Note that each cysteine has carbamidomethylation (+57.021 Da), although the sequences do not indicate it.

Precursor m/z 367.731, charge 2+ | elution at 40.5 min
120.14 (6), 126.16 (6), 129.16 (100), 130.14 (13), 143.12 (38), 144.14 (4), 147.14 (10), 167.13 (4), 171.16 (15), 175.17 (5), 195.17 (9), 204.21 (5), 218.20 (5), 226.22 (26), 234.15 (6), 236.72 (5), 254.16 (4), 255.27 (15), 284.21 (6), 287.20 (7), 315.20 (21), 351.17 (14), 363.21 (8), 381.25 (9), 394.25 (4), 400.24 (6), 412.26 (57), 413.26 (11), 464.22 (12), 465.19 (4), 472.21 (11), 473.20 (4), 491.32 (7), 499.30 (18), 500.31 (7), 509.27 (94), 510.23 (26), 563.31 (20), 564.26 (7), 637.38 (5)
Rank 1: KPPPPAK (confidence 0.98)
Molecular formula: C35H59N9O8; Intensity explained: 62%; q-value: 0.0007; Residues whose order the peaks leave open: K1-P2
Assignments:
mz,ion
147.14,y1
218.20,y2
315.20,y3
412.26,y4
509.27,y5
255.27,y5++
226.22,b2
129.16,y1-H2O
394.25,y4-H2O
491.32,y5-H2O
499.30,b5-H2O
413.26,y4 isotope
510.23,y5 isotope

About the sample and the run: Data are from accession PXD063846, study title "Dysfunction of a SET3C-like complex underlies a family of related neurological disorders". The origin of the sample is Mus musculus. Digestion protease: trypsin. Fragmentation = HCD. MS2 resolution: low (0.5 m/z tolerance).